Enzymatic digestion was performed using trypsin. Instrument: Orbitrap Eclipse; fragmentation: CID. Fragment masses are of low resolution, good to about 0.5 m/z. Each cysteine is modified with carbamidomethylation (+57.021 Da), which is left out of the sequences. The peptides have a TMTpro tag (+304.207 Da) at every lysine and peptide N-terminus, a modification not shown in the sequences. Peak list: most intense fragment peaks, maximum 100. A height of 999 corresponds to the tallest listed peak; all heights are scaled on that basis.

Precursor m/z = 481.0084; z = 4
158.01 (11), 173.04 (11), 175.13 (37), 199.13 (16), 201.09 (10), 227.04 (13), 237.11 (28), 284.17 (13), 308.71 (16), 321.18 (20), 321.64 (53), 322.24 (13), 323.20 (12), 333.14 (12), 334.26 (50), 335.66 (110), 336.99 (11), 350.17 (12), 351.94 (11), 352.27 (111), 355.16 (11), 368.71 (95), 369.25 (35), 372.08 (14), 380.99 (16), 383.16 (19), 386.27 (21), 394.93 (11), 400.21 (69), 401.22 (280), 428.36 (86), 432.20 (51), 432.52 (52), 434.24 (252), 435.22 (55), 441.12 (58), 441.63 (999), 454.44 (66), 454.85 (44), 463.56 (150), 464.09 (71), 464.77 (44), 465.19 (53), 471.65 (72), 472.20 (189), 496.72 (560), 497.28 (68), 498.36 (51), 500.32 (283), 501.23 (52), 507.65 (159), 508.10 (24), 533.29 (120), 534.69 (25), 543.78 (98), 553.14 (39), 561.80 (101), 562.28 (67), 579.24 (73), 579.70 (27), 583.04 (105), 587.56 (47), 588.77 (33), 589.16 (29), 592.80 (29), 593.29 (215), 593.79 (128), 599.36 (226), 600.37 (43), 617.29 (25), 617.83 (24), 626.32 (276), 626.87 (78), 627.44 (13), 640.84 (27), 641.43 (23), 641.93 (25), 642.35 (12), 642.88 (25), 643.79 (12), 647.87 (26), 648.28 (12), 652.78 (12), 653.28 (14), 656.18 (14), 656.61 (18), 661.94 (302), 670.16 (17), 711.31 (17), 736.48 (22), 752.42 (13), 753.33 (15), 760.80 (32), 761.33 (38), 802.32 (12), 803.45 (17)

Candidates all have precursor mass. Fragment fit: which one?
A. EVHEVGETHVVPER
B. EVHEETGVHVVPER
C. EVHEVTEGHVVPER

Choice B, EVHEETGVHVVPER. Looking at matched b and y ions, we get 24 for A, 26 for B and 23 for C.

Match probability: 99%
Peaks accounted for: 175.13 is y1, 401.22 is y3, 500.32 is y4, 599.36 is y5, 736.48 is y6, 368.71 is y6^2, 561.80 is y10^2, 626.32 is y11^2, 463.56 is y12^3, 496.72 is y13^3, 434.24 is b1, 533.29 is b2, 335.66 is b3^2, 543.78 is b7^2, 593.29 is b8^2, 661.94 is b9^2, 441.63 is b9^3, 507.65 is b11^3, 583.04 is b13^3, 435.22 is b1 isotope, 501.23 is y4 isotope, 600.37 is y5 isotope